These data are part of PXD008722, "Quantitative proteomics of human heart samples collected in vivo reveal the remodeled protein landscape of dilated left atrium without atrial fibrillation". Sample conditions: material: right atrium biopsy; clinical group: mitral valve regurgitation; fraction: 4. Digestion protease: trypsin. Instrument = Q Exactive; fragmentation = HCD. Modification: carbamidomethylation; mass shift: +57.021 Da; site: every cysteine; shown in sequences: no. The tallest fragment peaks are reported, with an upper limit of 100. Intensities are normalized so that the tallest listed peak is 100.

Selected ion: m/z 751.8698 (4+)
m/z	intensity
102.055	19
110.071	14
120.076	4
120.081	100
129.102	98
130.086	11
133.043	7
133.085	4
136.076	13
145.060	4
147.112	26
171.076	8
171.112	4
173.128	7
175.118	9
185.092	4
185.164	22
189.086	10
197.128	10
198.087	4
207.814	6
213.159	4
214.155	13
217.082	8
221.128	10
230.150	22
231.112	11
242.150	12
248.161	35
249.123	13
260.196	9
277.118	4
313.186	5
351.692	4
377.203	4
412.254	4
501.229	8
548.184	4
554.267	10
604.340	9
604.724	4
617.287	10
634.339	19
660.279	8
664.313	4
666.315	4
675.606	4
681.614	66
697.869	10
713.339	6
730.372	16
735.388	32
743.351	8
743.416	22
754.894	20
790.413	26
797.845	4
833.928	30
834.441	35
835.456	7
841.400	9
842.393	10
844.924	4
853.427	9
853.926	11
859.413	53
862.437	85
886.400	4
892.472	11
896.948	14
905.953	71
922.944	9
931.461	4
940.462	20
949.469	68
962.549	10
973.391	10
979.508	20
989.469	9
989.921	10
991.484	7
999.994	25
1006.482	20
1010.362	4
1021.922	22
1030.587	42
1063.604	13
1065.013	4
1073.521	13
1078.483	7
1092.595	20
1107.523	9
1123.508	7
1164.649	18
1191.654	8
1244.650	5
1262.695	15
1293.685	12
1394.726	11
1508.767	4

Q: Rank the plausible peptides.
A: TKSENGLEFTSSGSANTETTKVTGSLETK (secure, 99%)

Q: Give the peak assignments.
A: 147.112 (y1), 248.161 (y2), 377.203 (y3), 634.339 (y6), 735.388 (y7), 962.549 (y9), 1063.604 (y10), 1164.649 (y11), 1293.685 (y12), 1394.726 (y13), 697.869 (y13²⁺), 1508.767 (y14), 754.894 (y14²⁺), 790.413 (y15²⁺), 833.928 (y16²⁺), 862.437 (y17²⁺), 905.953 (y18²⁺), 949.469 (y19²⁺), 999.994 (y20²⁺), 1073.521 (y21²⁺), 230.150 (b2), 617.287 (b6), 730.372 (b7), 859.413 (b8), 1006.482 (b9), 1107.523 (b10), 554.267 (b10²⁺), 129.102 (y1-H2O), 130.086 (y1-NH3), 853.427 (y17-H2O²⁺), 853.926 (y17-NH3²⁺), 896.948 (y18-H2O²⁺), 940.462 (y19-H2O²⁺), 991.484 (y20-NH3²⁺), 1065.013 (y21-NH3²⁺), 841.400 (b8-H2O), 842.393 (b8-NH3), 145.060 (int(SG)), 171.076 (int(TS-H2O)), 171.112 (int(GL)), 189.086 (int(TS)), 217.082 (int(SE)), 221.128 (int(FT-CO)), 231.112 (int(FT-H2O)), 249.123 (int(FT)), 277.118 (int(EF)), 102.055 (imm(E)), 120.081 (imm(F))

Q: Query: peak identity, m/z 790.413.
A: For m/z 790.413, the assignment is y15²⁺: the last 15 residues (ANTETTKVTGSLETK), charge 2+.

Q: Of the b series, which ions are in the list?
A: b2, b6, b7, b8, b9 and b10.

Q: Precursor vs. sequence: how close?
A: The mass error is -0.6 ppm, as the calculated m/z is 751.8703.

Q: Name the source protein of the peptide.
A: Non-selective voltage-gated ion channel VDAC1 (VDAC1, P21796), residues 33 to 61.